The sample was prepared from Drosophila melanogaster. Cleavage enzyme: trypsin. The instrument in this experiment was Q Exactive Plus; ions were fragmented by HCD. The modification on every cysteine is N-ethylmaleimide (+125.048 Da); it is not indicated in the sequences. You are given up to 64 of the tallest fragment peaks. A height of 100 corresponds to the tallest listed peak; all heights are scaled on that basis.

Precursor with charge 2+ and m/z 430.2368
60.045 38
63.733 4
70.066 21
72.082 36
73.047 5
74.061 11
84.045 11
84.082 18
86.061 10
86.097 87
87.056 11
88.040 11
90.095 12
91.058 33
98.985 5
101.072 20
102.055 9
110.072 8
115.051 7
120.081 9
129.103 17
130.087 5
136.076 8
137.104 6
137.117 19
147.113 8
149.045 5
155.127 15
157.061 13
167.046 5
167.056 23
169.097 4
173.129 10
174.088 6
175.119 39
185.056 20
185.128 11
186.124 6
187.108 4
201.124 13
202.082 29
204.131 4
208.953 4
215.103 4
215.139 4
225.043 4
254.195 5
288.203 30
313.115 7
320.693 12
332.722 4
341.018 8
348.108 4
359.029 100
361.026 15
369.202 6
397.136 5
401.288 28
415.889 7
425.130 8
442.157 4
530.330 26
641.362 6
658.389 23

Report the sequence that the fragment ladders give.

The 2+ precursor at m/z 430.2368 corresponds to a neutral mass of 858.459 Da.

The y ladder begins at 19.018 (water plus a proton) and is read from the C-terminus:
y1 175.119: +156.101 = R
y2 288.203: +113.084 = L/I
y3 401.288: +113.085 = L/I
y4 530.330: +129.042 = E
y5 658.389: +128.059 = Q
Beyond the last y ion, up to the whole peptide (MH+): 201.08 = a gap, perhaps N + S

So far the sequence reads [201.08 Da]QELLR, with masses in place of the unread parts. Leu and Ile weigh the same, so both are written L.

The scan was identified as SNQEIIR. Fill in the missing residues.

201.08: SN, 201.075 by calculation
The whole peptide comes to 858.456 Da, against 858.459 measured.

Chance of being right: 99%
Fragment annotation:
| m/z | ion |
|---|---|
| 60.045 | a1 |
| 84.045 | immonium E-H2O |
| 86.097 | immonium L/I |
| 87.056 | immonium N |
| 101.072 | immonium Q |
| 102.055 | immonium E |
| 174.088 | a2 |
| 175.119 | y1 |
| 185.056 | b2-NH3 |
| 202.082 | b2 |
| 288.203 | y2 |
| 313.115 | b3-NH3 |
| 320.693 | y5-H2O^2+ |
| 401.288 | y3 |
| 442.157 | b4-NH3 |
| 530.330 | y4 |
| 641.362 | y5-NH3 |
| 658.389 | y5 |